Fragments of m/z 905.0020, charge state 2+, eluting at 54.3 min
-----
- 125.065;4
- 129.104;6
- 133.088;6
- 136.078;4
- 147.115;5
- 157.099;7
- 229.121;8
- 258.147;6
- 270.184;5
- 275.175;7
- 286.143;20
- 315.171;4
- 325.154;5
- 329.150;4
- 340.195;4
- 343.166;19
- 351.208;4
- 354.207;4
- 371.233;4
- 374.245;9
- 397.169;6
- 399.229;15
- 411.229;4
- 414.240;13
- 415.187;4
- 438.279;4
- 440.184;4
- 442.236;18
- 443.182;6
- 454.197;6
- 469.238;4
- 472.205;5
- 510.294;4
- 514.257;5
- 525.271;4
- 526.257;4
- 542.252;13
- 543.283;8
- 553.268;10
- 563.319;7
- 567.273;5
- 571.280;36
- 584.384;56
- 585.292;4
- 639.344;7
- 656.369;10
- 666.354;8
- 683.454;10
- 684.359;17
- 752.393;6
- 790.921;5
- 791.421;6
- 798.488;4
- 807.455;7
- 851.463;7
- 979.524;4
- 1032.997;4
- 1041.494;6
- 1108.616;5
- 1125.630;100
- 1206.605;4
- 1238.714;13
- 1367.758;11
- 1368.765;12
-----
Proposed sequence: GDLGVEIPTEDVPIVQK
Certainty: 0.99
Formula: C80H133N19O28; Mass error: +18.1 ppm; Share of listed intensity explained: 75%; Species: Carnobacterium maltaromaticum; Observed mass: 1807.989 Da
Explained peaks:
-----
- 125.065;4 <unknown>
- 129.104;6 <y1-H2O>
- 133.088;6 <unknown>
- 136.078;4 <unknown>
- 147.115;5 <y1>
- 157.099;7 <internal GV>
- 229.121;8 <internal DL>
- 258.147;6 <a3>
- 270.184;5 <internal LGV>
- 275.175;7 <y2>
- 286.143;20 <b3>
- 315.171;4 <a4>
- 325.154;5 <b4-H2O>
- 329.150;4 <unknown>
- 340.195;4 <unknown>
- 343.166;19 <b4>
- 351.208;4 <unknown>
- 354.207;4 <unknown>
- 371.233;4 <unknown>
- 374.245;9 <y3>
- 397.169;6 <unknown>
- 399.229;15 <internal LGVE>
- 411.229;4 <unknown>
- 414.240;13 <a5>
- 415.187;4 <unknown>
- 438.279;4 <internal PIVQ>
- 440.184;4 <unknown>
- 442.236;18 <b5>
- 443.182;6 <internal PTED>
- 454.197;6 <unknown>
- 469.238;4 <unknown>
- 472.205;5 <unknown>
- 510.294;4 <unknown>
- 514.257;5 <unknown>
- 525.271;4 <unknown>
- 526.257;4 <unknown>
- 542.252;13 <internal PTEDV>
- 543.283;8 <a6>
- 553.268;10 <b6-H2O>
- 563.319;7 <y10++>
- 567.273;5 <unknown>
- 571.280;36 <b6>
- 584.384;56 <y5>
- 585.292;4 <unknown>
- 639.344;7 <unknown>
- 656.369;10 <a7>
- 666.354;8 <b7-H2O>
- 683.454;10 <y6>
- 684.359;17 <b7>
- 752.393;6 <unknown>
- 790.921;5 <unknown>
- 791.421;6 <unknown>
- 798.488;4 <y7>
- 807.455;7 <unknown>
- 851.463;7 <unknown>
- 979.524;4 <unknown>
- 1032.997;4 <unknown>
- 1041.494;6 <unknown>
- 1108.616;5 <unknown>
- 1125.630;100 <y10>
- 1206.605;4 <unknown>
- 1238.714;13 <y11>
- 1367.758;11 <y12>
- 1368.765;12 <y12 isotope>
-----

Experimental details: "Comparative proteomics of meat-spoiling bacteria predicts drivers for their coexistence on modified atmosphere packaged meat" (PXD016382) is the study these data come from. Sample conditions: material: bacterial cells; medium: meat simulation medium; time: exponential growth phase. Protease: trypsin. Spectra were recorded on Q Exactive HF-X using HCD fragmentation.